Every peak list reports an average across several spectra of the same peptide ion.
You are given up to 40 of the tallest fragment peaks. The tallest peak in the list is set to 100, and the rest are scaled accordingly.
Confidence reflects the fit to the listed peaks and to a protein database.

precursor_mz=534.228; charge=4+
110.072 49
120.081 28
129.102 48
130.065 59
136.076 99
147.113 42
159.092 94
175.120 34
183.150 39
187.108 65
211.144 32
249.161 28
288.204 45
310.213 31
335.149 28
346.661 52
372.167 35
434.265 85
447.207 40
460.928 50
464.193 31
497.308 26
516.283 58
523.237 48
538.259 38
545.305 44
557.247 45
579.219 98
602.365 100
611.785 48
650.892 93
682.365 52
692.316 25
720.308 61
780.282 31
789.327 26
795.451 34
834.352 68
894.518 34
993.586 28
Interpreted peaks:
* 110.072 = imm H
* 159.092 = imm W
* 175.120 = y1
* 335.149 = y2
* 447.207 = b7^2+
* 464.193 = y3
* 523.237 = b4
* 538.259 = b9-18^2+
* 579.219 = y4
* 611.785 = b10^2+
First choice: DRNHPIC[+57.0215]VTEWM[+15.9949]DEC[+57.0215]R
Match confidence: strong
Modified residues: carbamidomethylation on C7, oxidation on M12 and carbamidomethylation on C15; Calculated monoisotopic mass: 2132.8826 Da; Matched intensity: 26%; Order not shown by the fragments: D1-H4, P5-C7, V8-E10, W11-M12

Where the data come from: The sample analysed here came from Escherichia coli. Fragmentation method: HCD.